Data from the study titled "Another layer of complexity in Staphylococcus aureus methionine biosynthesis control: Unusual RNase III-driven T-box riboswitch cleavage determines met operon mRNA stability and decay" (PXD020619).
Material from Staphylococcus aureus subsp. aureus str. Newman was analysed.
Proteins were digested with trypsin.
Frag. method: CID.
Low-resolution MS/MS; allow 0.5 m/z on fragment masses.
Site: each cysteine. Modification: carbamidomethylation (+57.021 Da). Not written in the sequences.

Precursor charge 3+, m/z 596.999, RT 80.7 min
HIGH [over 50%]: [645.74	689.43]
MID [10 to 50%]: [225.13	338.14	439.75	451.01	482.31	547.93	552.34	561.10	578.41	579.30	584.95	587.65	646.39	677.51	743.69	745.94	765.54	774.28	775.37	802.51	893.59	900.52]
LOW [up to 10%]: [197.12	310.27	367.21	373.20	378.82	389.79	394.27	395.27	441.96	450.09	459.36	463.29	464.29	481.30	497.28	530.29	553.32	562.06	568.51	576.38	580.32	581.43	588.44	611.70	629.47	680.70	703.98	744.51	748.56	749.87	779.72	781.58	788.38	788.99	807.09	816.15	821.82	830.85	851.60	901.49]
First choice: QGIISPVTDLNVNYKK
Conf.: 0.99
PTMs: none
Explained intensity: 46%
Backbone bonds with an ion: 9 of 15
Source protein: 4-hydroxybenzoyl-CoA thioesterase (NWMN_1264, A0A0H3KG99)
Organism: Staphylococcus aureus
Measured neutral mass: 1787.975 Da
What each peak is: [(394.27, "b4-H2O"), (439.75, "y7 2+"), (481.30, "b5-H2O"), (482.31, "b5-NH3"), (497.28, "y8 2+"), (547.93, "y9 2+"), (552.34, "y4"), (553.32, "y4 M+1"), (561.10, "b11-H2O 2+"), (578.41, "b6-H2O"), (645.74, "y11 2+"), (677.51, "b7-H2O"), (689.43, "y12 2+"), (745.94, "y13 2+"), (765.54, "y6"), (802.51, "y14 2+")]